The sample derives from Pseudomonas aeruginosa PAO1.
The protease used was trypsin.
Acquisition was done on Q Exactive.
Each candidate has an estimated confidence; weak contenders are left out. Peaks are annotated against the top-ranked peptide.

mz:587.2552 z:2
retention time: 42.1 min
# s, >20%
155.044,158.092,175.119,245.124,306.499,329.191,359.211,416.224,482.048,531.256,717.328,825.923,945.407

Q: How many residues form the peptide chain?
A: Number of residues: 12.

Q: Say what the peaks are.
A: y1 +R = 175.119; y3 +GP = 329.191; y4 +S = 416.224; y5 +D = 531.256; y6 +W = 717.328; y9 +GGN = 945.407; y1-NH3 = 158.092; b2-NH3 = 155.044

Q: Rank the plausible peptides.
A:
#1 GNGGGNWDSGPR	very high

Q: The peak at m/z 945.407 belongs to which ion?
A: The peak at m/z 945.407 is y9: the last 9 residues (GGNWDSGPR), charge 1+.

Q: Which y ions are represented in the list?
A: y1, y3, y4, y5, y6 and y9.

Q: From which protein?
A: RcnB family protein (PA2562, Q9I0S3), residues 72 to 83.

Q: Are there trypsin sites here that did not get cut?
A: Zero.